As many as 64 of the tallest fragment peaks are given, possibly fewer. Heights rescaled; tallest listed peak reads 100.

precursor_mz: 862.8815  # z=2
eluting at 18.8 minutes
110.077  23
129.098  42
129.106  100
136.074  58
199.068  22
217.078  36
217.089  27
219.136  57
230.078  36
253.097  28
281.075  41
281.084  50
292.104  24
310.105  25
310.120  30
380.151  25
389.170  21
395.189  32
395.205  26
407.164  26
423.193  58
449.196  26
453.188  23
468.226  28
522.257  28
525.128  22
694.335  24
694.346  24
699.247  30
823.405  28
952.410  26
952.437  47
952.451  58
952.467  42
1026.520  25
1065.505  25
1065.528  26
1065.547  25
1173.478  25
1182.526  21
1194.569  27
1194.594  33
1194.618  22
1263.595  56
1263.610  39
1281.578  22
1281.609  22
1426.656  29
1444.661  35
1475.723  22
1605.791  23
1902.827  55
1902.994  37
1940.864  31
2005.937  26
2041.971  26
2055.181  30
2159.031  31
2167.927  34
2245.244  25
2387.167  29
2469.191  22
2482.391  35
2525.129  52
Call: HDGIVTAEELESYM(+15.99)D
Probability correct: 0.99
Mods: oxidation on M14
Chemical formula: C72H109N17O30S
Theoretical neutral mass: 1723.7247 Da
Precursor error: +13.8 ppm
Share of listed intensity explained: 30%
Bond coverage: 11 of 14
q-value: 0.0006
Protein match: 45 kDa calcium-binding protein (SDF4, Q9BRK5)
Position in protein: 294-308
Taxon: Homo sapiens
Measured neutral mass: 1723.748 Da
Residues the ladder does not order: H1-D2, T6-A7, M14-D15
Peak annotations: imm(Y) 136.074, b2 253.097, y2 281.084, b3-H2O 292.104, b3 310.120, y3-CH4SO 380.151, a4 395.205, b4 423.193, b5 522.257, b7 694.346, b8 823.405, b9 952.437, b10 1065.528, b11 1194.569, b12-H2O 1263.595, b12 1281.609, b13-H2O 1426.656, b13 1444.661

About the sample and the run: The sample analysed here came from Homo sapiens. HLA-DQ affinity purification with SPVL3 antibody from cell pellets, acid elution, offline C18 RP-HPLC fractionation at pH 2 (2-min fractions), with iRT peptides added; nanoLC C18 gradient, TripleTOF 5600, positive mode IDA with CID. Recorded for this sample: run type: fraction series; strain: IHW09060; material: HLA-homozygous B lymphoblastoid cells; medium: RPMI with 15% fetal bovine serum and sodium pyruvate; extract: HLA-DQ-bound peptides (SPVL3 antibody affinity eluate); fraction: RP-HPLC fraction 24. Protease digestion: not performed. Instrument used: TripleTOF 5600.